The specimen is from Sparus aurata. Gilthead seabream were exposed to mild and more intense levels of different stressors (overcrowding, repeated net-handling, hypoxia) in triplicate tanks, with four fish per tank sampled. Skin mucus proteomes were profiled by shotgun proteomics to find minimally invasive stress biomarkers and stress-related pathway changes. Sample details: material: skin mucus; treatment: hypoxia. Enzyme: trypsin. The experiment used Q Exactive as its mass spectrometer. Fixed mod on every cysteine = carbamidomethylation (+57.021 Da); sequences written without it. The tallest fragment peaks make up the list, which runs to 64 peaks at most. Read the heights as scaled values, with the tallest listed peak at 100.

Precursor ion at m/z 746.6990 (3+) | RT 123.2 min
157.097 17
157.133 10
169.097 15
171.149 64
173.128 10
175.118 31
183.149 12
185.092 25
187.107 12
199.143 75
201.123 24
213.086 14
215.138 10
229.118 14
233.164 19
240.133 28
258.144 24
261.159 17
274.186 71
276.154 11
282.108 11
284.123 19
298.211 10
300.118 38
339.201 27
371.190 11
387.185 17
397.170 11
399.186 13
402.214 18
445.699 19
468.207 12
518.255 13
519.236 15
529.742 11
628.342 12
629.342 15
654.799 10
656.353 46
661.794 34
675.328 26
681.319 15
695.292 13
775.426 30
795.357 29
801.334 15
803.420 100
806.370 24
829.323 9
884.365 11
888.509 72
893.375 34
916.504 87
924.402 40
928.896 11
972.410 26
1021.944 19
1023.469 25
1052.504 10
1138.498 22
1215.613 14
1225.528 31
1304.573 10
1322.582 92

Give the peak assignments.
157.097 (internal-PS-CO), 175.118 (y1), 185.092 (internal-PS), 201.123 (internal-VE-CO), 215.138 (internal-IT), 229.118 (internal-VE), 233.164 (internal-FI-CO), 261.159 (internal-FI), 274.186 (y2), 282.108 (internal-PSD-H2O), 300.118 (internal-PSD), 399.186 (internal-PSDV), 402.214 (b7++), 518.255 (y4), 656.353 (b6), 661.794 (y11++), 681.319 (y5), 775.426 (a7), 795.357 (y6), 803.420 (b7), 888.509 (a8), 916.504 (b8), 924.402 (y7), 1023.469 (y8), 1138.498 (y9), 1215.613 (b11), 1225.528 (y10), 1304.573 (y11-H2O), 1322.582 (y11)

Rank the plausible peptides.
GRPITMFIPSDVENYEDVR
Assignment confidence: confident

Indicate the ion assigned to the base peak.
That's b7 at m/z 803.420, in other words the first 7 residues (GRPITMF), charge 1+.

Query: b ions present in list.
b6, b7, b8 and b11.

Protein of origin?
Echinoderm microtubule-associated protein-like 4 (LOC115597163, A0A671XXX1), residues 256 to 274.